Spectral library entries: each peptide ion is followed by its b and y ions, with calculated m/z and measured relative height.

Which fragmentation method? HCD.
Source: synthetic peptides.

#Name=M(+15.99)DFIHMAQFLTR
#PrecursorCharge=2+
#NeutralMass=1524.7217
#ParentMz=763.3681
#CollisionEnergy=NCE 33
1378.694 (2) [y11]
1263.667 (4) [y10]
1250.570 (1) [b10]
1116.598 (19) [y9]
1003.514 (100) [y8]
990.417 (3) [b8]
866.455 (83) [y7]
862.359 (2) [b7]
791.321 (6) [b6]
735.415 (65) [y6]
689.850 (5) [y11++]
664.378 (16) [y5]
660.281 (16) [b5]
632.337 (16) [y10++]
558.803 (6) [y9++]
536.319 (10) [y4]
523.222 (8) [b4]
502.261 (58) [y8++]
410.138 (61) [b3]
389.251 (5) [y3]
276.167 (9) [y2]
263.070 (51) [b2]
175.119 (17) [y1]
END

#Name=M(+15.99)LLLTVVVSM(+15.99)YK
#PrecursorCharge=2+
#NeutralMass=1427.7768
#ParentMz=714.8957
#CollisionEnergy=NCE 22
1168.665 (43) [y10]
1055.581 (94) [y9]
972.580 (3) [b9]
942.496 (92) [y8]
885.548 (11) [b8]
841.449 (37) [y7]
786.479 (12) [b7]
742.380 (58) [y6]
643.312 (29) [y5]
588.343 (21) [b5]
544.244 (34) [y4]
487.295 (44) [b4]
457.212 (16) [y3]
374.211 (100) [b3]
310.176 (7) [y2]
261.127 (65) [b2]
147.113 (27) [y1]
END

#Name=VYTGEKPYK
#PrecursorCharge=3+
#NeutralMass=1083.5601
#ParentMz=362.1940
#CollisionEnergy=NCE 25
822.436 (15) [y7]
721.388 (37) [y6]
664.366 (5) [y5]
535.324 (10) [y4]
493.253 (63) [y8++]
411.721 (100) [y7++]
407.229 (30) [y3]
361.198 (18) [y6++]
310.176 (4) [y2]
263.139 (8) [b2]
204.118 (2) [y3++]
147.113 (11) [y1]
END

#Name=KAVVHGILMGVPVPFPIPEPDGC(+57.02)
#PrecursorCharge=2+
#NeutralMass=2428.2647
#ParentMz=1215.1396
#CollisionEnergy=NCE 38
1545.897 (2) [b15]
1301.776 (7) [b13]
1202.708 (4) [b12]
1128.503 (1) [y10]
1105.655 (24) [b11]
1006.587 (13) [b10]
949.565 (8) [b9]
884.382 (3) [y8]
818.525 (10) [b8]
787.329 (2) [y7]
705.441 (12) [b7]
674.245 (31) [y6]
651.392 (3) [b13++]
601.858 (1) [b12++]
592.357 (5) [b6]
577.192 (3) [y5]
553.331 (2) [b11++]
535.335 (9) [b5]
448.150 (100) [y4]
398.276 (2) [b4]
351.097 (9) [y3]
299.208 (2) [b3]
236.070 (14) [y2]
179.048 (9) [y1]
END

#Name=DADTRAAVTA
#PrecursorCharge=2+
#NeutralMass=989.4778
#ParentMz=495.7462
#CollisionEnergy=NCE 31
901.437 (9) [b9]
804.421 (24) [y8]
800.390 (100) [b8]
701.321 (47) [b7]
689.394 (9) [y7]
630.284 (6) [b6]
588.346 (3) [y6]
559.247 (4) [b5]
451.222 (11) [b9++]
400.698 (3) [b8++]
351.164 (9) [b7++]
315.646 (2) [b6++]
302.098 (3) [b3]
290.171 (2) [y3]
191.103 (77) [y2]
187.071 (14) [b2]
END

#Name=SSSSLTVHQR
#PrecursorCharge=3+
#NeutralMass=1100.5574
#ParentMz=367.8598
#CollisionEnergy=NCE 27
840.469 (9) [y7]
753.437 (22) [y6]
640.353 (100) [y5]
539.305 (50) [y4]
507.770 (12) [y9++]
464.254 (33) [y8++]
440.236 (61) [y3]
420.738 (24) [y7++]
377.222 (25) [y6++]
320.680 (25) [y5++]
303.178 (24) [y2]
262.103 (6) [b3]
220.622 (18) [y3++]
175.119 (17) [y1]
175.071 (38) [b2]
END

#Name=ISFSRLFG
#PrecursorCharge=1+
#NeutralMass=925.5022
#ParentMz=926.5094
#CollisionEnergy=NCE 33
851.477 (19) [b7]
813.425 (9) [y7]
726.393 (14) [y6]
704.409 (15) [b6]
591.325 (100) [b5]
579.325 (14) [y5]
492.293 (13) [y4]
435.224 (6) [b4]
223.108 (9) [y2]
201.123 (10) [b2]
END

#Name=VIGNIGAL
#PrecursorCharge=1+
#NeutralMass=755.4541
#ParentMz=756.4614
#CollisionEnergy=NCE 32
625.367 (11) [b7]
544.309 (5) [y6]
497.308 (36) [b5]
384.224 (100) [b4]
373.245 (16) [y4]
270.181 (12) [b3]
260.160 (9) [y3]
213.160 (50) [b2]
203.139 (8) [y2]
132.102 (5) [y1]
END

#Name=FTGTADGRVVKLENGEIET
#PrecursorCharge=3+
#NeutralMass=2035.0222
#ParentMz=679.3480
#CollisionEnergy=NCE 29
1374.738 (3) [b13]
1245.695 (7) [b12]
1132.611 (8) [b11]
1032.521 (7) [y9]
1004.516 (36) [b10]
958.989 (16) [b18++]
944.984 (33) [y18++]
905.448 (8) [b9]
894.460 (100) [y17++]
865.950 (8) [y16++]
837.926 (39) [b16++]
815.426 (12) [y15++]
806.379 (8) [b8]
779.907 (3) [y14++]
773.405 (8) [b15++]
744.894 (7) [b14++]
722.394 (12) [y13++]
687.872 (6) [b13++]
623.351 (5) [b12++]
593.257 (7) [b6]
566.809 (2) [b11++]
478.230 (2) [b5]
407.193 (7) [b4]
362.192 (3) [y3]
306.145 (2) [b3]
249.123 (66) [b2]
120.066 (94) [y1]
END

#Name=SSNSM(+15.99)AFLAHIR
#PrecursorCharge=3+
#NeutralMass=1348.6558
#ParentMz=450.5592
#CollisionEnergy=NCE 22
974.524 (1) [y8]
827.489 (7) [y7]
756.452 (6) [y6]
741.287 (2) [b7]
631.819 (18) [y11++]
609.383 (12) [y5]
594.219 (2) [b6]
588.303 (100) [y10++]
531.282 (49) [y9++]
496.299 (15) [y4]
487.766 (13) [y8++]
425.262 (9) [y3]
414.248 (9) [y7++]
378.729 (3) [y6++]
376.146 (2) [b4]
305.195 (4) [y5++]
289.114 (2) [b3]
288.203 (3) [y2]
248.653 (3) [y4++]
213.135 (1) [y3++]
175.119 (3) [y1]
175.071 (28) [b2]
END

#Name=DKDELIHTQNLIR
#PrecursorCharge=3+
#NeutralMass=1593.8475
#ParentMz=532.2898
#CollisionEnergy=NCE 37
1107.663 (3) [y9]
994.579 (16) [y8]
881.495 (69) [y7]
851.426 (1) [b7]
744.436 (100) [y6]
740.418 (1) [y12++]
714.367 (7) [b6]
676.370 (25) [y11++]
643.389 (41) [y5]
618.857 (8) [y10++]
601.283 (7) [b5]
597.791 (3) [b10++]
554.335 (8) [y9++]
540.770 (2) [b9++]
515.330 (30) [y4]
497.793 (14) [y8++]
488.199 (5) [b4]
441.251 (71) [y7++]
426.217 (4) [b7++]
401.287 (9) [y3]
372.722 (1) [y6++]
359.156 (19) [b3]
288.203 (9) [y2]
244.129 (15) [b2]
175.119 (42) [y1]
END

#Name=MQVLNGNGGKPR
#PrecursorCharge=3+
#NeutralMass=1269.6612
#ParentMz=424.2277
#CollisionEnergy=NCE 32
912.501 (27) [y9]
799.417 (100) [y8]
685.374 (61) [y7]
643.323 (1) [b6]
628.353 (22) [y6]
570.318 (3) [y11++]
514.310 (52) [y5]
506.288 (22) [y10++]
456.754 (49) [y9++]
400.267 (7) [y3]
400.212 (52) [y8++]
359.175 (13) [b3]
343.191 (20) [y7++]
314.680 (5) [y6++]
272.172 (66) [y2]
260.106 (70) [b2]
257.658 (9) [y5++]
175.119 (8) [y1]
END

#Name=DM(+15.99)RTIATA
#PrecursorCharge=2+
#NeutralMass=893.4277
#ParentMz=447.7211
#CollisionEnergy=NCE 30
805.387 (10) [b7]
704.340 (100) [b6]
633.302 (45) [b5]
520.218 (24) [b4]
419.171 (4) [b3]
403.197 (12) [b7++]
352.673 (6) [b6++]
262.140 (4) [y3]
260.613 (6) [b4++]
191.103 (62) [y2]
END

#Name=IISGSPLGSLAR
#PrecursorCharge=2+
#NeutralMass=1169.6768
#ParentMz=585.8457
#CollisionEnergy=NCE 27
1057.600 (4) [y11]
944.516 (100) [y10]
857.484 (12) [y9]
800.462 (5) [y8]
713.430 (35) [y7]
616.378 (2) [y6]
529.304 (5) [y11++]
503.294 (5) [y5]
472.762 (2) [y10++]
458.261 (4) [b5]
400.735 (1) [y8++]
357.219 (8) [y7++]
314.207 (5) [b3]
227.175 (32) [b2]
175.119 (1) [y1]
END